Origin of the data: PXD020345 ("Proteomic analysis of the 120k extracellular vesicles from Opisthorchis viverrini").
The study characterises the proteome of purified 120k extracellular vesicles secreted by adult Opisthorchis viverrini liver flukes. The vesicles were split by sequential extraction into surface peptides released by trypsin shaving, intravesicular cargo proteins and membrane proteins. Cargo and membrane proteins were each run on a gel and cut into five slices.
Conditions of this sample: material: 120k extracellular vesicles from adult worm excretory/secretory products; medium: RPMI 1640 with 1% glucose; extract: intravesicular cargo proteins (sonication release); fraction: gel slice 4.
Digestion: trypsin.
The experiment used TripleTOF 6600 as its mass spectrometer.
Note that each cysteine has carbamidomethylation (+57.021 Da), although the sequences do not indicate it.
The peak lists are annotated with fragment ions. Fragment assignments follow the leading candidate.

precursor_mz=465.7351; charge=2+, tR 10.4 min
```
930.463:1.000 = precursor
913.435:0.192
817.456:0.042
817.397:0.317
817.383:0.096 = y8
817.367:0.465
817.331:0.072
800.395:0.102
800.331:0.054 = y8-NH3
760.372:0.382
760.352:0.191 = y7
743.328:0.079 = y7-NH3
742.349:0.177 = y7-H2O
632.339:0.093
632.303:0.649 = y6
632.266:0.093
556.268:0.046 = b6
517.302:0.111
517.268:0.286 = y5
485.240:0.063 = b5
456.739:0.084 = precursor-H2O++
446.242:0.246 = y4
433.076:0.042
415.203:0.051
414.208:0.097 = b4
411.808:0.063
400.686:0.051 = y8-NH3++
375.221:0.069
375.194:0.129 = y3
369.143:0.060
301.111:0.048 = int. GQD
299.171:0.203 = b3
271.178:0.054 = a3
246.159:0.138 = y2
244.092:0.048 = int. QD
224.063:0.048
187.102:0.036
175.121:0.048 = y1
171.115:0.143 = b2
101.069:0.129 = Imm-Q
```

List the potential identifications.
LGQDAAEAR (confident, 99%)

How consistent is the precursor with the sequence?
The theoretical value, m/z 465.7356, yields a relative error of -1.1 ppm.

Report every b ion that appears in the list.
b2, b3, b4, b5 and b6.